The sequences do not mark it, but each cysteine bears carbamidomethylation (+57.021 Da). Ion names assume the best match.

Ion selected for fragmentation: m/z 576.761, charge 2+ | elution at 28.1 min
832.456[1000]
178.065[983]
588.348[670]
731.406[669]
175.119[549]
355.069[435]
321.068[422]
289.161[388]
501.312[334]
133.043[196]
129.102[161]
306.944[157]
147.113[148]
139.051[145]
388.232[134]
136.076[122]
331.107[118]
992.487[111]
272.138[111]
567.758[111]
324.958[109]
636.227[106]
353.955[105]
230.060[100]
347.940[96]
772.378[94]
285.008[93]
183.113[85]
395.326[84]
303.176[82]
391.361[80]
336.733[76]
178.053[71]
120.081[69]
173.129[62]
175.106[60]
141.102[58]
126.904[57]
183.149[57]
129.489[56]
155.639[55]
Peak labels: y_1+ +R = 175.119 | y_2+ +N = 289.161 | y_3+ +V = 388.232 | y_4+ +L = 501.312 | y_5+ +S = 588.348 | y_6+ +E(me) = 731.406 | y_7+ +T = 832.456 | y_8+ +C = 992.487 | b_2+ +CC = 321.068 | y_2-NH3+ = 272.138 | a_1+ = 133.043 | precursor-H2O++ = 567.758
Best hit: CCTE(me)SLVNR, 90%
Formula: C44H77N15O17S2 | Theoretical neutral mass: 1151.5063 Da | Backbone bonds with an ion: 8 of 8 | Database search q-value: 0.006 | Neutral mass: 1151.507 Da | Order not shown by the fragments: none

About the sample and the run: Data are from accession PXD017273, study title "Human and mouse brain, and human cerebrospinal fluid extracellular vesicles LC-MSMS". Species in the dataset: Homo sapiens and Mus musculus. Recorded for this sample: material: cerebrospinal fluid extracellular vesicles; extract: phosphatidylserine affinity capture (MagCapture), in-gel digestion. The proteins underwent trypsin digestion. Instrument: Q Exactive HF, HCD.